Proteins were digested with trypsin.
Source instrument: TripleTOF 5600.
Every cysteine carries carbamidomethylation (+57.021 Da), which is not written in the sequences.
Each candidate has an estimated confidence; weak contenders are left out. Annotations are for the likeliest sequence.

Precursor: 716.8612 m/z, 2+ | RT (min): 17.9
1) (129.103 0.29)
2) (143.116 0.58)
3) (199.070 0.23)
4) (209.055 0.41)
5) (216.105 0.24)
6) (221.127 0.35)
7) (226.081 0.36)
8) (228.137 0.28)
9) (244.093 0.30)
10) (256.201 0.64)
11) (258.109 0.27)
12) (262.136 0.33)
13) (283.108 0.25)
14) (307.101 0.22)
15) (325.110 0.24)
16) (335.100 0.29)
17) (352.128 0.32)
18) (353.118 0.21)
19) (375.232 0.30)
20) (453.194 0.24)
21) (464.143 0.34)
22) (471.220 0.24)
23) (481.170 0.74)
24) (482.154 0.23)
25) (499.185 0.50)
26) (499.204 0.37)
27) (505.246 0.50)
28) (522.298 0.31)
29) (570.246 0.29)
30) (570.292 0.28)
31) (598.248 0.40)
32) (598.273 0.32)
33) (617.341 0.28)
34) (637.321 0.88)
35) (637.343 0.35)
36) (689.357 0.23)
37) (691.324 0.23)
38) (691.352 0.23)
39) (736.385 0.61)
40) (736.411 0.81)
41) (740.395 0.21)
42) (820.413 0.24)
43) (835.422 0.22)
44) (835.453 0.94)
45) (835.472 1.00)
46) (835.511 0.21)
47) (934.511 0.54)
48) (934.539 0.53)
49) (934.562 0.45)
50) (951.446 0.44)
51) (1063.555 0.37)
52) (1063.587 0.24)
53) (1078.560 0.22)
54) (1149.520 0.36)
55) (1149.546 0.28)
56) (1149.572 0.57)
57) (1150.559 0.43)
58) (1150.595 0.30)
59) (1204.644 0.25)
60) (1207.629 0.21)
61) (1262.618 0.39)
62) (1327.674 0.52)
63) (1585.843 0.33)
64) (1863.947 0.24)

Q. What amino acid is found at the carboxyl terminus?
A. The residue is lysine (K).

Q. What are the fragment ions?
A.
129.103 y1-H2O
209.055 b2-NH3
226.081 b2
262.136 y2
283.108 b3
352.128 b4-H2O
481.170 b5-H2O
482.154 b5-NH3
499.185 b5
522.298 y4
598.248 b6
637.321 y5
736.385 y6
835.453 y7
934.511 y8
1063.555 y9
1150.595 y10
1207.629 y11

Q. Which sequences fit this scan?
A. (-17.03)-QNGSEVVVDFLDK 90%

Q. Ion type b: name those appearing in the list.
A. b2, b3, b5 and b6.

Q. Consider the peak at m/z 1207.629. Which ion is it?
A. Assignment for m/z 1207.629: y11, i.e. the last 11 residues (GSEVVVDFLDK), charge 1+.

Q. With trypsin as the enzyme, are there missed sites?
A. It has none.